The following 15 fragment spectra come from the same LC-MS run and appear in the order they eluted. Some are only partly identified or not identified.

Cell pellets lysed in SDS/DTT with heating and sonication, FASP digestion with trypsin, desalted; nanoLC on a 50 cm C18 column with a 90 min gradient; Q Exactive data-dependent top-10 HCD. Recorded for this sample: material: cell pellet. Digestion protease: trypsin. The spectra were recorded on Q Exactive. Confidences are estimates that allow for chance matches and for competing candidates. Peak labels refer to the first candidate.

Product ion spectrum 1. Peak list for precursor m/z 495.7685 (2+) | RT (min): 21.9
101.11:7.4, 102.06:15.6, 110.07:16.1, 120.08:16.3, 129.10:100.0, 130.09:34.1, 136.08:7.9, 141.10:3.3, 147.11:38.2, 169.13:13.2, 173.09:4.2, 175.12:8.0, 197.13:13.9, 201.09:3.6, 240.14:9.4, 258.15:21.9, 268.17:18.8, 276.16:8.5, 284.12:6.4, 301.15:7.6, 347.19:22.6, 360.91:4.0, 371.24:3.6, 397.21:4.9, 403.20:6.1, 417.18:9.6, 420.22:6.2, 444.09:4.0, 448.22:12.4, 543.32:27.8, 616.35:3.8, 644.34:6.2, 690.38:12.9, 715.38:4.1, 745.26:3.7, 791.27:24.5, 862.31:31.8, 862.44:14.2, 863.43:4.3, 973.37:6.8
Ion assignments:
  147.11 y1
  276.16 y2
  347.19 y3
  543.32 y5
  690.38 y6
  301.15 b3
  448.22 b4
  644.34 b6
  715.38 b7
  129.10 y1-H2O
  130.09 y1-NH3
  258.15 y2-H2O
  284.12 b3-NH3
  101.11 a1
  420.22 a4
  616.35 a6
  169.13 internal-PV-CO
  173.09 internal-AE-CO
  197.13 internal-PV
  201.09 internal-AE
  268.17 internal-PVA
  397.21 internal-PVAE
  417.18 internal-GDFP
  102.06 imm E
  120.08 imm F
Match: KGDFPVAEK
Match confidence: 0.99
Could also be: -
PTMs: none; Error: +4.3 ppm; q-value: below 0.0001

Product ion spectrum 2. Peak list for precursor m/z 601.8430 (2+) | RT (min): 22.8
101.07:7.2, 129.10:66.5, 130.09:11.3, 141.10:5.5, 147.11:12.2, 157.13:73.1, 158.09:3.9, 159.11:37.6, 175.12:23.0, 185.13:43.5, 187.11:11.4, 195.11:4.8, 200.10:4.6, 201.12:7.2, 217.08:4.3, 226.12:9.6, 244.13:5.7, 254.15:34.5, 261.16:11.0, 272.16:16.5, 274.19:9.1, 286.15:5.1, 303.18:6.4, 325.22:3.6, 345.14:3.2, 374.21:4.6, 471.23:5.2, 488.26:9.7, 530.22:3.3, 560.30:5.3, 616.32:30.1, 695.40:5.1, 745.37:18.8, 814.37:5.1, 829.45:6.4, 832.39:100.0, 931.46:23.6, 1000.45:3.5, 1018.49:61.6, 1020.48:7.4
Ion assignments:
  147.11 y1
  261.16 y2
  560.30 y5
  829.45 b8
  129.10 y1-H2O
  130.09 y1-NH3
  244.13 y2-NH3
  101.07 imm Q
Match: KTAQTIADLNK
Match confidence: 0.90
Could also be: -
PTMs: none; Error: +4.0 ppm; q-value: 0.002

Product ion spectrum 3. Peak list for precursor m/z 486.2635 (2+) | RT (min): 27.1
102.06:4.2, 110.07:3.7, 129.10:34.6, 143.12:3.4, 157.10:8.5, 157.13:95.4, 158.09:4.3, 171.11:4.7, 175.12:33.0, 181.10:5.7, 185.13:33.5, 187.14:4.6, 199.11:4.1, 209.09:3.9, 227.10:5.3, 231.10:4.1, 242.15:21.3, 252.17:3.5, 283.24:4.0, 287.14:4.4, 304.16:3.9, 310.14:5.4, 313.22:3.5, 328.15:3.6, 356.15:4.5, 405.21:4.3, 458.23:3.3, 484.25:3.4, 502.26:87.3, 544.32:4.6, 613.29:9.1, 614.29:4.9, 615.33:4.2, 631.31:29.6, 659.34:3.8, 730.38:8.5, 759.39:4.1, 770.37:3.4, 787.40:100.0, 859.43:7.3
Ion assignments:
  175.12 y1
  304.16 y2
  405.21 y3
  502.26 y4
  631.31 y5
  730.38 y6
  787.40 y7
  185.13 b2
  242.15 b3
  158.09 y1-NH3
  287.14 y2-NH3
  484.25 y4-H2O
  613.29 y5-H2O
  614.29 y5-NH3
  770.37 y7-NH3
  157.13 a2
  129.10 internal-GV-CO
  143.12 internal-LG-CO
  157.10 internal-GV
  171.11 internal-LG
  181.10 internal-PT-H2O
  199.11 internal-PT
  209.09 internal-EP-H2O
  227.10 internal-EP
  231.10 internal-TE
  310.14 internal-EPT-H2O
  328.15 internal-EPT
  102.06 imm E
Match: ALGVEPTER
Match confidence: 0.99
Could also be: -
PTMs: none; Error: +4.2 ppm; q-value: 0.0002

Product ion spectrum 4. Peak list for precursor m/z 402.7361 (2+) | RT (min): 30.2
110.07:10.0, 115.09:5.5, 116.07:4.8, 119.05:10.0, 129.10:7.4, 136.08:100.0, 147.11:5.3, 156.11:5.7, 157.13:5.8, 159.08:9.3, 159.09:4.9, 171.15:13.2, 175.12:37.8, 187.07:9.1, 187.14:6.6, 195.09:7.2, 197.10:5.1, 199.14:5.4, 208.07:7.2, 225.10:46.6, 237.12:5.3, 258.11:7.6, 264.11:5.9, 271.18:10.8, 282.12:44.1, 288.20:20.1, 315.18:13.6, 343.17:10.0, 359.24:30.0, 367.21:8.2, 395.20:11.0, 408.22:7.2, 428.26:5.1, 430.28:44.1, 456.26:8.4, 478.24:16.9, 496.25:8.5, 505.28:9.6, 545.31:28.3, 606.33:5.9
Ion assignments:
  147.11 y1
  505.28 y5
  606.33 y6
  199.14 b2
  129.10 y1-H2O
  171.15 a2
Match: VVTPGFGK
Match confidence: 0.90
Could also be: -
PTMs: none; Error: +4.4 ppm; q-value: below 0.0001
Probably mixed in: SHGITYDAALR (3+), giving y1 175.12, b2 225.10, b3 282.12, y2 288.20, y3 359.24, b4 395.20, y4 430.28, b5 496.25, y5 545.31

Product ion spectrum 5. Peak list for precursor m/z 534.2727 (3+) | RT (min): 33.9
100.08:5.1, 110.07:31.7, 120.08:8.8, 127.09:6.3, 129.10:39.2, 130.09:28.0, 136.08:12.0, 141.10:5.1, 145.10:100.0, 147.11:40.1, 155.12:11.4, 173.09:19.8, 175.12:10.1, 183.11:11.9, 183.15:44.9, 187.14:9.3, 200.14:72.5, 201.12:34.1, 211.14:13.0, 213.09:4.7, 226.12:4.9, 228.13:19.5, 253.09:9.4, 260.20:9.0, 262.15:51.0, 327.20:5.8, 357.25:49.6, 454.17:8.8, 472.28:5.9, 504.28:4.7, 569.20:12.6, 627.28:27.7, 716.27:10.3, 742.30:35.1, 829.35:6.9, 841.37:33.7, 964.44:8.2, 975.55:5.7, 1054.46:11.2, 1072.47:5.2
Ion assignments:
  147.11 y1
  260.20 y2
  357.25 y3
  472.28 y4
  975.55 y8
  173.09 b2
  129.10 y1-H2O
  130.09 y1-NH3
  145.10 a2
  454.17 internal-DSNH
  504.28 internal-DFLK
  110.07 imm H
  120.08 imm F
Match: TADSNHDFLKDPIK
Match confidence: 0.90
Could also be: -
PTMs: none; Error: +4.4 ppm; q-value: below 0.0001
Probably mixed in: NLVDSYDSR (2+), giving y1 175.12, b2 228.13, y2 262.15, b3 327.20, y5 627.28, y6 742.30, y7 841.37

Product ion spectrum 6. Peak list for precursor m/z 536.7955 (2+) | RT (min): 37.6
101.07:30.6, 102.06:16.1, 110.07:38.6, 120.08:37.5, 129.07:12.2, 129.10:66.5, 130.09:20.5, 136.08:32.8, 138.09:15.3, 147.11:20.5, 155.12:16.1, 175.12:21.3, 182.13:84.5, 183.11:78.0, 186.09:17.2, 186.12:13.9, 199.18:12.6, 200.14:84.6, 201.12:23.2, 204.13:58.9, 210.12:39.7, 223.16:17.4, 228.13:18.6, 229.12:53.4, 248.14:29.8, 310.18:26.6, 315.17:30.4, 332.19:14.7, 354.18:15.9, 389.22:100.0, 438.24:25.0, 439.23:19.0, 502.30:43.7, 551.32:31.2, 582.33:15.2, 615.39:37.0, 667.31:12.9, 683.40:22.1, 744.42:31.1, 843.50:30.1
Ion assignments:
  147.11 y1
  204.13 y2
  129.07 b2
  129.10 y1-H2O
  130.09 y1-NH3
  186.12 y2-H2O
  438.24 b5-H2O
  101.07 a2
  110.07 imm H
  136.08 imm Y
Match: GAIVDYLHGK
Match confidence: 0.90
Could also be: -
PTMs: none; Error: +4.8 ppm; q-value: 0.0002
Probably mixed in: QVVELIGQGK (2+), giving b2 228.13, y3 332.19, y4 389.22, y5 502.30, y6 615.39, y7 744.42, y8 843.50

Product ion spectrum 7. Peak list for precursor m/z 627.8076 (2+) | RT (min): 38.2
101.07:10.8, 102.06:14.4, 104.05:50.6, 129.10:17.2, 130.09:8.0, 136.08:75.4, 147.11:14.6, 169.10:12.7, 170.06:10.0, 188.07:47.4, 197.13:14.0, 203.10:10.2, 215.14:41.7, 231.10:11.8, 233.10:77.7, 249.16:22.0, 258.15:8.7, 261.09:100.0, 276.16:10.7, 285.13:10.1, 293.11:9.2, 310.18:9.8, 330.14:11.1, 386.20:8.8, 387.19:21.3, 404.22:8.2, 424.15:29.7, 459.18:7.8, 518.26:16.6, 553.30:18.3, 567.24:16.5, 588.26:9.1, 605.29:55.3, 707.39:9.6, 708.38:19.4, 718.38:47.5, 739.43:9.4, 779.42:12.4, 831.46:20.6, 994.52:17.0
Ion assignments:
  147.11 y1
  276.16 y2
  404.22 y3
  518.26 y4
  605.29 y5
  718.38 y6
  831.46 y7
  994.52 y8
  261.09 b2
  424.15 b3
  129.10 y1-H2O
  130.09 y1-NH3
  258.15 y2-H2O
  386.20 y3-H2O
  387.19 y3-NH3
  588.26 y5-NH3
  233.10 a2
  293.11 internal-EY
  330.14 internal-SNQ
  459.18 internal-SNQE
  102.06 imm E
  104.05 imm M
  136.08 imm Y
Match: MEYLISNQEK
Match confidence: 0.99
Could also be: -
PTMs: none; Error: +3.6 ppm; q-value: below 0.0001

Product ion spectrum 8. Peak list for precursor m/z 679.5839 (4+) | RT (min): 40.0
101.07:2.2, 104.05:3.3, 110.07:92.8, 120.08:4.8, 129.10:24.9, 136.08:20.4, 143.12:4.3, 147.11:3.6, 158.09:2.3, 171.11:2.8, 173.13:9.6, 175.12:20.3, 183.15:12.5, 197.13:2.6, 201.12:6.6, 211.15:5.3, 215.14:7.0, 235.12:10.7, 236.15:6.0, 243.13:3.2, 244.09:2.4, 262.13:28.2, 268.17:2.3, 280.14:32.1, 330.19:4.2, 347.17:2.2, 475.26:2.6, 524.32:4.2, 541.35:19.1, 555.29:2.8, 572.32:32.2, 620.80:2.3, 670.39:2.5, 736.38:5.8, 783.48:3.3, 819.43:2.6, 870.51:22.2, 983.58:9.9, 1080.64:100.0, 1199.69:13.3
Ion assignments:
  175.12 y1
  347.17 y3
  475.26 y4
  572.32 y5
  620.80 b10++
  158.09 y1-NH3
  555.29 y5-NH3
  244.09 internal-DGA
  101.07 imm Q
  104.05 imm M
  110.07 imm H
  120.08 imm F
Match: KFIQHVQDEDLTVDGAMTDPKGDR
Match confidence: 0.60
Could also be: another sequence or form, probability 0.40

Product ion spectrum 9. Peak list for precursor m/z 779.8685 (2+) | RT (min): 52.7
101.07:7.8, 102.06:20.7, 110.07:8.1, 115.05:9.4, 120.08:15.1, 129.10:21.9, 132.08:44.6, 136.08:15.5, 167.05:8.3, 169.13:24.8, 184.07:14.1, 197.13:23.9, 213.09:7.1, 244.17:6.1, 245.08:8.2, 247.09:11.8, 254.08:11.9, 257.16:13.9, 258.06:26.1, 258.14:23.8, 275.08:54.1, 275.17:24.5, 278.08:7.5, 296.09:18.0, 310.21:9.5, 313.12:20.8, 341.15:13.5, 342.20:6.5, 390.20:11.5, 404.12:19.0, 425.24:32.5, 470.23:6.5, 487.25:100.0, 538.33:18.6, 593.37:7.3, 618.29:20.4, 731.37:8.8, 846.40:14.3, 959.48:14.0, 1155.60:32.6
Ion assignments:
  275.17 y2
  390.20 y3
  487.25 y4
  618.29 y5
  731.37 y6
  846.40 y7
  959.48 y8
  1155.60 y10
  275.08 b2
  404.12 b3
  129.10 y1-H2O
  257.16 y2-H2O
  258.14 y2-NH3
  470.23 y4-NH3
  258.06 b2-NH3
  247.09 a2
  169.13 internal-PV-CO
  197.13 internal-PV
  213.09 internal-PD
  310.21 internal-PVI
  341.15 internal-PDQ
  342.20 internal-IDL
  425.24 internal-PVID
  101.07 imm Q
  102.06 imm E
Match: NC[+57.0215]EPVIDLMPDQK
Match confidence: 0.99
Could also be: -
PTMs: carbamidomethylation on C2; Error: +3.7 ppm; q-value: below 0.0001

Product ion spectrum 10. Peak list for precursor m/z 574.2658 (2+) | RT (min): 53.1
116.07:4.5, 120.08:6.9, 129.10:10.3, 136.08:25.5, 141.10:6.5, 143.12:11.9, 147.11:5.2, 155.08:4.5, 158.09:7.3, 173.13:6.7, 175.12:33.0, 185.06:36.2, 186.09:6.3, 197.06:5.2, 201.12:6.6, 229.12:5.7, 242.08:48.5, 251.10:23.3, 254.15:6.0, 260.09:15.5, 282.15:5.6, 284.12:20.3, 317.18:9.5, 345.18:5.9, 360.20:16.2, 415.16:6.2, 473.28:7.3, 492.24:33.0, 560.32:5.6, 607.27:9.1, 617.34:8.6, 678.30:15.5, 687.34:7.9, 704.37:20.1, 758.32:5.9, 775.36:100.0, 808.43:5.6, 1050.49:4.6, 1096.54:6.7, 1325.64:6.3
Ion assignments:
  175.12 y1
  492.24 y3
  607.27 y4
  678.30 y5
  775.36 y6
  260.09 b3
  158.09 y1-NH3
  758.32 y6-NH3
  185.06 b2-H2O
  242.08 b3-H2O
  284.12 internal-PAD
  415.16 internal-PADM
Match: DSGIPADMWR
Match confidence: 0.99
Could also be: -
PTMs: none; Error: +3.7 ppm; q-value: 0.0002

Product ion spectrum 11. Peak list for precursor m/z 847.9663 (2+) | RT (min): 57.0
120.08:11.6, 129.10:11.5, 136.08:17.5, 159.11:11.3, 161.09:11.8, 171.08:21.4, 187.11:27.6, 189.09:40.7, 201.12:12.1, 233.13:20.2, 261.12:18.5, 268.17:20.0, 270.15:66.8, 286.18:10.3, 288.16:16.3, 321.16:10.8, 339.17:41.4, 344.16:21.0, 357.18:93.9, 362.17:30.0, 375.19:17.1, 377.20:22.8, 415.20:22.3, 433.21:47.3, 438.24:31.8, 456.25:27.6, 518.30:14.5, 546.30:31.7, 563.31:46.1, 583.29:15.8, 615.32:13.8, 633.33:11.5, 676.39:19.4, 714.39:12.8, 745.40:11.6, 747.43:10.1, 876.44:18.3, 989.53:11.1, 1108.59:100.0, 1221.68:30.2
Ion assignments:
  377.20 y3
  563.31 y5
  676.39 y6
  747.43 y7
  1108.59 y10
  1221.68 y11
  189.09 b2
  288.16 b3
  375.19 b4
  129.10 y1-H2O
  171.08 b2-H2O
  270.15 b3-H2O
  357.18 b4-H2O
  456.25 b5-H2O
  161.09 a2
  159.11 internal-VS-CO
  187.11 internal-VS
  201.12 internal-TV
  233.13 internal-PY-CO
  261.12 internal-PY
  268.17 internal-VSV-H2O
  286.18 internal-VSV
  344.16 internal-PYT-H2O
  362.17 internal-PYT
  433.21 internal-PYTA
  546.30 internal-PYTAI
  633.33 internal-PYTAIS
  136.08 imm Y
Match: STVSVLPYTAISVTEK
Match confidence: 0.99
Could also be: -
PTMs: none; Error: +2.5 ppm; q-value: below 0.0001

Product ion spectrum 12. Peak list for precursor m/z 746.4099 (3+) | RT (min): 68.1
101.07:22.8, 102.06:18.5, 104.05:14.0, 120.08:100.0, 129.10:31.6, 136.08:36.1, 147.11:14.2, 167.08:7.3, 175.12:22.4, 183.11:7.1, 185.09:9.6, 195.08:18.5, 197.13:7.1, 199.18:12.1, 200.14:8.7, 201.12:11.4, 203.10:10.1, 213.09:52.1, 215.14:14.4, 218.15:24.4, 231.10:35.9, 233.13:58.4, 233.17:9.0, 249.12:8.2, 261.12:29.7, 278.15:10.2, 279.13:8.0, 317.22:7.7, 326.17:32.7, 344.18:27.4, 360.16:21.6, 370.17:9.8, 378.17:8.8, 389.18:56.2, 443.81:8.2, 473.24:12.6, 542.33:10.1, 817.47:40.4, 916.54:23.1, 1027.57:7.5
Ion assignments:
  147.11 y1
  218.15 y2
  317.22 y3
  817.47 y8
  916.54 y9
  231.10 b2
  344.18 b3
  129.10 y1-H2O
  200.14 y2-H2O
  201.12 y2-NH3
  1027.57 y10-NH3
  213.09 b2-H2O
  326.17 b3-H2O
  102.06 a1
  203.10 a2
  197.13 internal-VP
  215.14 internal-TI
  233.13 internal-PY-CO
  249.12 internal-FT
  261.12 internal-PY
  360.16 internal-FTE-H2O
  378.17 internal-FTE
  389.18 internal-PYQ
  101.07 imm Q
  120.08 imm F
  136.08 imm Y
Match: ETIIFTEVPYQVNTTALVAK
Match confidence: 0.90
Could also be: -
PTMs: none; Error: +3.9 ppm; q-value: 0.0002

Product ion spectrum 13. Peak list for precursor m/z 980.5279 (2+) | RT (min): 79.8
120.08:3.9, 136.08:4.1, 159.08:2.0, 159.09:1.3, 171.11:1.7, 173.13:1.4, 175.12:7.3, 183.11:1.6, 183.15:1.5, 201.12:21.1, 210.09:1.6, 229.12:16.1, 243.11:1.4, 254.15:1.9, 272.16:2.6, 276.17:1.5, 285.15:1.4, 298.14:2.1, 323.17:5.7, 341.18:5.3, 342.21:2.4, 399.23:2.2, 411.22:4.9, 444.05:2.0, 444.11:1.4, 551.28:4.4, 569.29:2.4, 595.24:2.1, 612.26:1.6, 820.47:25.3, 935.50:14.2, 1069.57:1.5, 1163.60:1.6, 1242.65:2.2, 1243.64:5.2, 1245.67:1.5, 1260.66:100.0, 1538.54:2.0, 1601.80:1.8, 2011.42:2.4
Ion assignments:
  175.12 y1
  276.17 y2
  820.47 y7
  935.50 y8
  1260.66 y11
  229.12 b2
  342.21 b3
  399.23 b4
  1242.65 y11-H2O
  1243.64 y11-NH3
  569.29 b6-H2O
  201.12 a2
  159.08 internal-GT
  171.11 internal-LG
  254.15 internal-LGT-H2O
  272.16 internal-LGT
  612.26 internal-PLDDGN
  120.08 imm F
Match: DILGTSIPLDDGNLLFTR
Match confidence: 0.99
Could also be: -
PTMs: none; Error: +5.1 ppm; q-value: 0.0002

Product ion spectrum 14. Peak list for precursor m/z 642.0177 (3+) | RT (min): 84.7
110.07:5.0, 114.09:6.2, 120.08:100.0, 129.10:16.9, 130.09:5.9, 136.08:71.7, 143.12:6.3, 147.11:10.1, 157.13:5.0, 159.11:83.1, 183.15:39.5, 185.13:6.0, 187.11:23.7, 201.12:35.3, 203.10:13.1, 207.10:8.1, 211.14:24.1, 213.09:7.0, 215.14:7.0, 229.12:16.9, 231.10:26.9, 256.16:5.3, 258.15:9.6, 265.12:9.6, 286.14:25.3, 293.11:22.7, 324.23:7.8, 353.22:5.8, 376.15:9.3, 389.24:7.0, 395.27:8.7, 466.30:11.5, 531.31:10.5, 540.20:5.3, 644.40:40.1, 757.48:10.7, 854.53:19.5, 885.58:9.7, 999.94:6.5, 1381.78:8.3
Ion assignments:
  147.11 y1
  389.24 y3
  531.31 y5
  644.40 y6
  757.48 y7
  854.53 y8
  187.11 b2
  129.10 y1-H2O
  130.09 y1-NH3
  258.15 y2-H2O
  159.11 a2
  157.13 internal-IA-CO
  183.15 internal-PL-CO
  185.13 internal-IA
  203.10 internal-ET-CO
  211.14 internal-PL
  213.09 internal-ET-H2O
  231.10 internal-ET
  256.16 internal-IAA
  265.12 internal-YE-CO
  293.11 internal-YE
  324.23 internal-PLI
  395.27 internal-PLIA
  466.30 internal-PLIAA
  120.08 imm F
  136.08 imm Y
Match: SVYETEIFTPLIAAIEK
Match confidence: 0.90
Could also be: -
PTMs: none; Error: +3.7 ppm; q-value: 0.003

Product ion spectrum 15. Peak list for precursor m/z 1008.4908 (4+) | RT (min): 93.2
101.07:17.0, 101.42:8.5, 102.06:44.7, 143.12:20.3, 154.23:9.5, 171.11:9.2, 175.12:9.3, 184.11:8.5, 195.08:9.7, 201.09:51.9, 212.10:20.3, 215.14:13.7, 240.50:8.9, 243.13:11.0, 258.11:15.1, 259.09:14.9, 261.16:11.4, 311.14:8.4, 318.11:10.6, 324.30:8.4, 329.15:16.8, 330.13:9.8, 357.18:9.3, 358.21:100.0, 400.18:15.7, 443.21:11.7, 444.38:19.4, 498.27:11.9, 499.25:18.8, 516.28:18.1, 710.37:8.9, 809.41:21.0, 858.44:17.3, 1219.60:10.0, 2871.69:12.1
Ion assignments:
  261.16 y2
  358.21 y3
  516.28 y5
  858.44 y8
  1219.60 y11
  171.11 b2
  400.18 b4
  499.25 b5
  498.27 y5-H2O
  809.41 b8-H2O
  143.12 a2
  184.11 internal-PN-CO
  201.09 internal-AE
  212.10 internal-PN
  215.14 internal-TI
  243.13 internal-EL
  258.11 internal-EQ
  259.09 internal-EE
  318.11 internal-EGM
  329.15 internal-VDN
  330.13 internal-AEE
  357.18 internal-IDQ
  443.21 internal-IAEE
  101.07 imm Q
  102.06 imm E
Match: AVDNVNTIIAEELEGMDALEQAEIDQTM[+15.9949]LNLDGTPNK
Match confidence: 0.55
Could also be: another sequence or form, probability 0.45